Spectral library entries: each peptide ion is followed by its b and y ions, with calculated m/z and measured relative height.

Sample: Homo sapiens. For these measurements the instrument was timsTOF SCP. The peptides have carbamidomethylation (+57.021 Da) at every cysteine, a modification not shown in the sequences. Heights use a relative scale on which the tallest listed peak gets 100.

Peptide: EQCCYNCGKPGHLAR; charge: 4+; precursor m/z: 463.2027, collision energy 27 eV
248.653 = 91.7 <y4++>, 325.690 = 78.7 <y6++>, 359.240 = 73.1 <y3>, 389.738 = 58.3 <y7++>, 418.248 = 100.0 <y8++>
496.299 = 49.1 <y4>, 498.264 = 46.3 <y9++>, 553.320 = 53.7 <y5>, 555.285 = 47.2 <y10++>, 636.817 = 60.2 <y11++>
650.373 = 51.9 <y6>, 835.490 = 66.7 <y8>

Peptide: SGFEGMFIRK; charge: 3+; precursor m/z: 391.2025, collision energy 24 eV
303.214 = 10.8 <y2>, 347.707 = 100.0 <y5++>, 416.298 = 42.2 <y3>, 421.172 = 68.6 <b4>, 440.739 = 55.9 <y7++>
563.366 = 83.3 <y4>, 694.407 = 65.7 <y5>, 751.428 = 60.8 <y6>, 880.471 = 29.4 <y7>

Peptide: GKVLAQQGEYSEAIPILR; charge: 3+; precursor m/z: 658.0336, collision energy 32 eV
306.216 = 93.7 <y5++>, 363.219 = 97.5 <b7++>, 398.276 = 25.3 <b4>, 401.287 = 13.9 <y3>, 498.340 = 100.0 <y4>
597.372 = 60.7 <b6>, 611.424 = 25.3 <y5>, 645.820 = 45.6 <b12++>, 682.461 = 68.4 <y6>, 787.912 = 31.6 <y14++>
811.504 = 77.2 <y7>, 898.536 = 87.4 <y8>, 1474.754 = 59.5 <b14>

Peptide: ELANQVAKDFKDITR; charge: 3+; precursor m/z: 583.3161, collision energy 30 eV
243.134 = 55.5 <b2>, 276.167 = 70.9 <y2>, 314.171 = 43.6 <b3>, 316.690 = 71.8 <y5++>, 389.251 = 65.5 <y3>
390.224 = 92.7 <y6++>, 427.740 = 49.1 <b8++>, 428.214 = 51.8 <b4>, 447.738 = 74.6 <y7++>, 485.254 = 35.4 <b9++>
504.278 = 100.0 <y4>, 511.785 = 58.2 <y8++>, 547.304 = 64.6 <y9++>, 556.273 = 17.3 <b5>, 596.838 = 76.4 <y10++>
632.373 = 29.1 <y5>, 660.867 = 60.0 <y11++>, 717.889 = 40.0 <y12++>, 726.378 = 38.2 <b7>, 736.891 = 55.5 <b13++>
753.407 = 45.5 <y13++>, 779.441 = 56.3 <y6>, 787.415 = 42.7 <b14++>, 894.468 = 34.5 <y7>, 969.500 = 69.1 <b9>
1022.563 = 55.5 <y8>, 1093.600 = 35.4 <y9>, 1192.668 = 16.4 <y10>

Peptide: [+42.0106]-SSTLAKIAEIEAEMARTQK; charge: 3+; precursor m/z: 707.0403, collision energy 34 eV
318.130 = 49.0 <b3>, 372.219 = 44.3 <b7++>, 376.219 = 28.3 <y3>, 431.214 = 100.0 <b4>, 432.224 = 93.4 <y7++>
467.742 = 58.5 <y8++>, 502.251 = 40.6 <b5>, 528.800 = 45.3 <b10++>, 588.806 = 62.3 <y10++>, 593.322 = 65.1 <b11++>
603.357 = 72.7 <y5>, 630.346 = 34.0 <b6>, 688.846 = 63.2 <y12++>, 734.398 = 22.6 <y6>, 743.430 = 45.3 <b7>
745.388 = 65.1 <y13++>, 809.435 = 58.5 <y14++>, 814.467 = 46.2 <b8>, 844.954 = 19.8 <y15++>, 863.440 = 58.5 <y7>
901.496 = 32.1 <y16++>, 934.477 = 54.7 <y8>, 943.509 = 31.1 <b9>, 1056.594 = 12.3 <b10>, 1063.520 = 9.4 <y9>

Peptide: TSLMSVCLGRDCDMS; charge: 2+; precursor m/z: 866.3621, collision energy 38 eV
302.171 = 100.0 <b3>, 433.212 = 13.4 <b4>, 520.244 = 83.6 <b5>, 840.297 = 68.7 <y7>, 953.382 = 49.2 <y8>
1113.412 = 35.8 <y9>, 1299.513 = 16.4 <y11>

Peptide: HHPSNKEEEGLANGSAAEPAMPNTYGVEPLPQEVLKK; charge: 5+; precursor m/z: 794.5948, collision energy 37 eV
275.125 = 62.4 <b2>, 275.208 = 62.4 <y2>, 287.130 = 67.5 <b5++>, 388.292 = 8.5 <y3>, 421.261 = 91.5 <y7++>
459.210 = 31.6 <b4>, 480.220 = 54.7 <b8++>, 487.360 = 46.1 <y4>, 526.329 = 27.3 <y9++>, 573.252 = 64.9 <b10++>
573.253 = 100.0 <b5>, 616.403 = 46.1 <y5>, 629.794 = 75.2 <b11++>, 665.313 = 53.0 <b12++>, 722.334 = 20.5 <b13++>
744.461 = 35.0 <y6>, 750.427 = 41.9 <y13++>, 750.845 = 47.9 <b14++>, 794.361 = 47.9 <b15++>, 800.951 = 60.7 <y14++>
829.880 = 84.6 <b16++>, 830.390 = 76.1 <b7>, 841.514 = 68.4 <y7>, 865.398 = 54.7 <b17++>, 906.499 = 52.1 <y16++>
929.919 = 53.0 <b18++>, 954.598 = 41.0 <y8>, 959.433 = 30.8 <b8>, 972.019 = 38.5 <y17++>, 1013.964 = 63.2 <b20++>
1051.651 = 38.5 <y9>, 1056.064 = 54.7 <y19++>, 1120.585 = 57.3 <y20++>

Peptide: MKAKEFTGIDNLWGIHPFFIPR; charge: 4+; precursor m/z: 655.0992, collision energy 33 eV
260.143 = 40.3 <b2>, 331.180 = 41.9 <b3>, 385.256 = 44.2 <y3>, 388.726 = 50.4 <y6++>, 418.720 = 42.6 <b7++>
447.231 = 72.1 <b8++>, 457.256 = 75.2 <y7++>, 459.275 = 19.4 <b4>, 503.773 = 66.7 <b9++>, 532.324 = 27.1 <y4>
542.309 = 55.0 <y9++>, 561.287 = 37.2 <b10++>, 588.317 = 38.0 <b5>, 618.308 = 69.8 <b11++>, 635.348 = 84.5 <y10++>
674.850 = 14.0 <b12++>, 679.393 = 7.0 <y5>, 691.890 = 24.0 <y11++>, 735.386 = 21.7 <b6>, 748.912 = 42.6 <y12++>
776.445 = 100.0 <y6>, 806.425 = 65.1 <y13++>, 891.478 = 27.9 <y15++>, 893.455 = 28.7 <b8>, 913.504 = 27.9 <y7>
1006.539 = 43.4 <b9>, 1015.536 = 20.2 <y17++>, 1026.588 = 40.3 <y8>, 1083.610 = 15.5 <y9>

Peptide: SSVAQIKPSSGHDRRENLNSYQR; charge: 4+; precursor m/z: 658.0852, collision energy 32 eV
274.140 = 42.8 <b3>, 345.177 = 100.0 <b4>, 473.235 = 27.9 <b5>, 553.273 = 27.1 <y4>, 586.320 = 20.0 <b6>
590.309 = 69.3 <b12++>, 667.316 = 37.9 <y5>, 668.347 = 96.4 <y10++>, 725.861 = 28.6 <y11++>, 780.400 = 60.0 <y6>
794.390 = 47.1 <y12++>, 958.460 = 37.9 <y16++>

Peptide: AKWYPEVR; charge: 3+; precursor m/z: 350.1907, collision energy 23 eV
250.645 = 84.5 <y4++>, 274.187 = 57.3 <y2>, 386.219 = 100.0 <b3>, 403.230 = 77.7 <y3>, 500.283 = 64.1 <y4>

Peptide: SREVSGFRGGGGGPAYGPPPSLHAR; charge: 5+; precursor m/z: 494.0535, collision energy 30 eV
244.140 = 20.6 <b2>, 246.156 = 44.7 <y2>, 373.183 = 27.6 <b3>, 383.215 = 36.7 <y3>, 389.222 = 32.2 <y7++>
437.748 = 44.7 <y8++>, 460.241 = 32.2 <b8++>, 466.259 = 30.7 <y9++>, 472.251 = 10.6 <b4>, 496.299 = 29.2 <y4>
545.773 = 50.7 <b11++>, 559.283 = 9.5 <b5>, 574.284 = 35.7 <b12++>, 583.331 = 39.2 <y5>, 602.794 = 57.8 <b13++>
616.305 = 25.1 <b6>, 651.321 = 32.7 <b14++>, 680.384 = 100.0 <y6>, 686.839 = 36.2 <b15++>, 688.857 = 25.6 <y14++>
763.373 = 22.6 <b7>, 777.437 = 78.9 <y7>, 874.489 = 5.0 <y8>, 925.974 = 4.5 <y19++>